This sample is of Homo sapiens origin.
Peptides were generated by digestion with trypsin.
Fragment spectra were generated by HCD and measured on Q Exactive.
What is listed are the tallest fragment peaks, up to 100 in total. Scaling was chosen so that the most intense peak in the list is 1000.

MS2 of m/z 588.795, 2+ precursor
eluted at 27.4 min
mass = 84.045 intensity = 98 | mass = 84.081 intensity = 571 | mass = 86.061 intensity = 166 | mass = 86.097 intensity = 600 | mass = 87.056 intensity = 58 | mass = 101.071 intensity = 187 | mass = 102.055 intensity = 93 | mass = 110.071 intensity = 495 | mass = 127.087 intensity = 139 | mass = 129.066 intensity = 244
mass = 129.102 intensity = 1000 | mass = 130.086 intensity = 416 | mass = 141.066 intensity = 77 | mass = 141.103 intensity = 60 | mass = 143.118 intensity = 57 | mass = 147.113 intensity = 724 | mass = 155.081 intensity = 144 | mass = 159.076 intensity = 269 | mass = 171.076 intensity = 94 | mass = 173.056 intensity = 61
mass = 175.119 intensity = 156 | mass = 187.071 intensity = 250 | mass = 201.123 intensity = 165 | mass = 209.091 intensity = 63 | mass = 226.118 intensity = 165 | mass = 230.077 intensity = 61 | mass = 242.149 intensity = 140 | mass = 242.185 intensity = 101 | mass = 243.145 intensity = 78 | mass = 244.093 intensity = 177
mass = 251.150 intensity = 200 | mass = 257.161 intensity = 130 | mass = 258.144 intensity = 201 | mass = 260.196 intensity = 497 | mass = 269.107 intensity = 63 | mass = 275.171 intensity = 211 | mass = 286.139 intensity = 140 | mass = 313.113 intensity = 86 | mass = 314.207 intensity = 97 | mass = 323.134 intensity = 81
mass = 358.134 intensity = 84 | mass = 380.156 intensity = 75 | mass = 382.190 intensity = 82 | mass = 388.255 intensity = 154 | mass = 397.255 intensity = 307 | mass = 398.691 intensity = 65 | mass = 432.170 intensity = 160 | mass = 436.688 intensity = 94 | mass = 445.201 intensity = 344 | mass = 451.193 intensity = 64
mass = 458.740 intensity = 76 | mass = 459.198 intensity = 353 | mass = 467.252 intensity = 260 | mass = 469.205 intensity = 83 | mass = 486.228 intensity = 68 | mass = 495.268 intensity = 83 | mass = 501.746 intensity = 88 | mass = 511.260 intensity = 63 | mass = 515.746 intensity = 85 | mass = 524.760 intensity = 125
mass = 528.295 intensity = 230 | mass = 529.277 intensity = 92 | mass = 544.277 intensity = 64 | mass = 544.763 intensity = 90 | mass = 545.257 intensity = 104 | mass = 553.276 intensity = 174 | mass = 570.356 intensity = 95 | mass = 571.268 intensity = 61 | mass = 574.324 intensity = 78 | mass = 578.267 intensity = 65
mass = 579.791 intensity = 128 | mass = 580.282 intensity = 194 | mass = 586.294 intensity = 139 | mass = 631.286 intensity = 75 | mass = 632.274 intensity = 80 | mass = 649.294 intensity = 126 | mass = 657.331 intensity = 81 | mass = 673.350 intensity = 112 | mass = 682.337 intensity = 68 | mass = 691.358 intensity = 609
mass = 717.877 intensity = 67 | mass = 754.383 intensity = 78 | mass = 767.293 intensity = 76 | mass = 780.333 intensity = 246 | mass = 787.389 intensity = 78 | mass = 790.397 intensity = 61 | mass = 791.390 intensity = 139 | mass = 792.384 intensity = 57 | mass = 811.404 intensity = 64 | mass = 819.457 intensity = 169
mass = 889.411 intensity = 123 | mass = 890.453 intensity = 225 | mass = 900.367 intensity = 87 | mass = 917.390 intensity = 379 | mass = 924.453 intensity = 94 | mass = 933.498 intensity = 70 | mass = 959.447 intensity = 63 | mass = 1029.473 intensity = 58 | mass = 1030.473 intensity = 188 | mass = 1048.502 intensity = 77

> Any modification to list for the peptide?
None.

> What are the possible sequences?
{"AGDNKYMHLK": "near certain"}

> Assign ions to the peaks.
129.102	y1-H2O
147.113	y1
691.358	y5
86.097	L/I immonium
84.081	K-NH3 immonium
260.196	y2
110.071	H immonium
130.086	y1-NH3
917.390	b8
459.198	b8^2
397.255	y3
467.252	y7^2
780.333	b7
129.066	b2
528.295	y4
251.150	int HL
580.282	p-NH3^2
1030.473	b9
101.071	a2
244.093	b3
553.276	y9^2
819.457	y6
432.170	int YMH
579.791	p-H2O^2
649.294	b6
524.760	y8^2
545.257	int YMHL
242.185	y2-H2O
544.763	y9-NH3^2
900.367	b8-NH3
515.746	b9^2
358.134	b4
469.205	b5-NH3
382.190	int MHL
243.145	int NK
458.740	y7-NH3^2
631.286	b6-H2O
933.498	y7
486.228	b5
269.107	int MH
230.077	int DN
173.056	int GD
87.056	N immonium

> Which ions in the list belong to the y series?
y1, y2, y3, y4, y5, y6, y7, y8 and y9.

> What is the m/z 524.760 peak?
That's y8^2 at m/z 524.760, in other words the last 8 residues (DNKYMHLK), charge 2+.

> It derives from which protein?
Cystatin-A (CSTA, P01040), residues 59 to 68.